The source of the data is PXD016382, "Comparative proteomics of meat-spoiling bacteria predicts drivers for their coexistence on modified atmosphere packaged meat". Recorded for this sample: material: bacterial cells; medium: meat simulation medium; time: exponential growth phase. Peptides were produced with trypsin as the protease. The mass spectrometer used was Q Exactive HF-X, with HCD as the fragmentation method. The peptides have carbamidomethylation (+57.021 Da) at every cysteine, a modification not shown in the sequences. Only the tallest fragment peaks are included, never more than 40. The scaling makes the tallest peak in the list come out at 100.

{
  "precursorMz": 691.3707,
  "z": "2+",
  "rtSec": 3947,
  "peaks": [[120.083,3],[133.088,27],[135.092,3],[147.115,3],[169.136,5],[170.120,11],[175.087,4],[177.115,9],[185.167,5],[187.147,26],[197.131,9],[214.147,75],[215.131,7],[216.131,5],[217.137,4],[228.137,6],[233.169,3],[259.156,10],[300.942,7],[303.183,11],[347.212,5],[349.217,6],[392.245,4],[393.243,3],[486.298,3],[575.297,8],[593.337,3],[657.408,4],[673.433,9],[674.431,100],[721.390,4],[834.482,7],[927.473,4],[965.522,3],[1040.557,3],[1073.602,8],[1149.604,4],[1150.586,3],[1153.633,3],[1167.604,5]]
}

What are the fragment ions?
147.115: y_1 +K, 593.337: y_5, 834.482: y_7 +LQ, 1167.604: y_9 +WM[Oxidation], 1150.586: y_9-NH3, 575.297: y_9-H2O(2+), 197.131: b_2-H2O, 187.147: a_2, 120.083: imm F

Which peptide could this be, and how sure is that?
* TIWM[Oxidation]LQAFLDK	highly likely, 95%
* TIW[Oxidation]MLQAFLDK	less likely, 5%
Localization is not certain.

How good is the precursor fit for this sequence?
Theory gives m/z 691.3629; the error is then +11.3 ppm.

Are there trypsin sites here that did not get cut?
There are none.